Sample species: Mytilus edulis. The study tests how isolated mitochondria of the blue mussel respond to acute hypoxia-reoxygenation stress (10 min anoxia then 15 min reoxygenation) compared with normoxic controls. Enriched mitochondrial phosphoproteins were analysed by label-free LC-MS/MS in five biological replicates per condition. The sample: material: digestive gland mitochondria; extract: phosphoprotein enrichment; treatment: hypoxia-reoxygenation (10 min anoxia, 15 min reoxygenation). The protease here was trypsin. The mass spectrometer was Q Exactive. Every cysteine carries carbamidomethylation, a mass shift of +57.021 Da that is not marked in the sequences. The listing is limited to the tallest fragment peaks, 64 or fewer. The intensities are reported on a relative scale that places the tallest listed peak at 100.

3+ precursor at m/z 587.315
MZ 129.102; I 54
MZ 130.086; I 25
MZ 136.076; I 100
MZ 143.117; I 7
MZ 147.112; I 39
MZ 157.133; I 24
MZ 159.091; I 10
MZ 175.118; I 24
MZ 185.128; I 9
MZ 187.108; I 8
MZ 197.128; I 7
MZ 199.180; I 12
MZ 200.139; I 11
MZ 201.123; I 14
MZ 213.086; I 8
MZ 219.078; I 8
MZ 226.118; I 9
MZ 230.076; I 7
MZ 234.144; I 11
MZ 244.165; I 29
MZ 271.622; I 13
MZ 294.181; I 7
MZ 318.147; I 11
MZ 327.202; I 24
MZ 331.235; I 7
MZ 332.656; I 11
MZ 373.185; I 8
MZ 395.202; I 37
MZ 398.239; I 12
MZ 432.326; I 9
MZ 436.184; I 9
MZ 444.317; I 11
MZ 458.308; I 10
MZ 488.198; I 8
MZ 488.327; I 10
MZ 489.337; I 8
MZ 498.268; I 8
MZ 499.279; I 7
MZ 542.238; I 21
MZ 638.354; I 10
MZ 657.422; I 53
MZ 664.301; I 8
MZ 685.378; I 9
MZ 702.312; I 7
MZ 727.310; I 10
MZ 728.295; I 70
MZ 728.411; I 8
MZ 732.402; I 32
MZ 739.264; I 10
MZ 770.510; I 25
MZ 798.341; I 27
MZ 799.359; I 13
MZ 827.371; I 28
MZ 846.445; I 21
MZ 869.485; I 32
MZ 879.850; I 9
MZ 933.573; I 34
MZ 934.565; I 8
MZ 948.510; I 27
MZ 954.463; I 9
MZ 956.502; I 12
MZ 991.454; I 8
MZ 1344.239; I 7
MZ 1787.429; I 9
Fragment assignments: y1 147.11, y3 331.24, y4 444.32, y6 657.42, y7 770.51, y8 933.57, b4 395.20, b5 542.24, b5++ 271.62, b7 728.30, b8 827.37, y1-H2O 129.10, y1-NH3 130.09, b7-CH4SO 664.30, internal LA-CO 157.13, internal LA 185.13, internal SL 201.12, internal M(ox)A 219.08, internal LNV 327.20, internal NVLA 398.24, imm Y 136.08
Peptide call: HGSLM(ox)ADVYLNVLALK [very strong]
PTMs: oxidation on M5; Elemental formula: C79H130N20O23S; Calculated mass: 1758.9338 Da; Bond coverage: 9 of 15; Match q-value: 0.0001; Source protein: NRCAM (MEDL_64353, A0A8S3VCR4); Position in protein: 485-500; Measured neutral mass: 1758.923 Da